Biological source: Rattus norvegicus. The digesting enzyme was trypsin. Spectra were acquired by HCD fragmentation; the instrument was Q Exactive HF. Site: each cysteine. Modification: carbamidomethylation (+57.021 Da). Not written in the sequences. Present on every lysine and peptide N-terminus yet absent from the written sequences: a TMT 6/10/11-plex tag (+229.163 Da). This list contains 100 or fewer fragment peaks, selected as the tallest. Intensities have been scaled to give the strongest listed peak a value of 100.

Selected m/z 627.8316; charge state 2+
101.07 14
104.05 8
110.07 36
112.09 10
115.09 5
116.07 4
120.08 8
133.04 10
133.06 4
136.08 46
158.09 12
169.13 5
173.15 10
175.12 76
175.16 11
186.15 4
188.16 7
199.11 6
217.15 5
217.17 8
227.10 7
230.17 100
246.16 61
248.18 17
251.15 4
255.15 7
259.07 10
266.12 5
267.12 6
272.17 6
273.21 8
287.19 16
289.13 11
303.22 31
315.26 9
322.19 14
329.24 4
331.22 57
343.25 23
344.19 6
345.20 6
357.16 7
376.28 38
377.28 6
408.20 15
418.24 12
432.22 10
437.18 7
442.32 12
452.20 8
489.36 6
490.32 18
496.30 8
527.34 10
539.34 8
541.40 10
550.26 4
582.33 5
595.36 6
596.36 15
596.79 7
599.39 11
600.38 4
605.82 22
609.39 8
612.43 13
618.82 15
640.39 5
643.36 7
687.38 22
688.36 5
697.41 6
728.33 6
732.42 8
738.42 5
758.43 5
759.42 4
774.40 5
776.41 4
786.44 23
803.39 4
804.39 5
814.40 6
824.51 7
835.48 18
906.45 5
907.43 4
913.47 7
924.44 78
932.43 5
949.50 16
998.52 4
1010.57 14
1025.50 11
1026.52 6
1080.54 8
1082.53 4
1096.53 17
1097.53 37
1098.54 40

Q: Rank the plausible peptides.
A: {"TPVCVYMR": 0.99}

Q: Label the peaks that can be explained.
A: y1 = 175.12, y5 = 728.33, y7 = 924.44, b1 = 331.22, b3 = 527.34, b4 = 687.38, b5 = 786.44, b6 = 949.50, b7 = 1080.54, y1-17 = 158.09, y2-17 = 289.13, y3-17 = 452.20, y7-17 = 907.43, a1 = 303.22, precursor-18^2 = 618.82, internal PVC = 357.16, imm. M = 104.05, imm. R-17 = 112.09, imm. C(cam) = 133.04, imm. Y = 136.08, intact tag = 230.17

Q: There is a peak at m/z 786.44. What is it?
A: At m/z 786.44 the ion is b5, which denotes the first 5 residues (TPVCV), charge 1+.

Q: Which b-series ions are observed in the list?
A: b1, b3, b4, b5, b6 and b7.

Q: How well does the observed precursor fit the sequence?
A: Computed m/z 627.8304, giving +1.8 ppm error.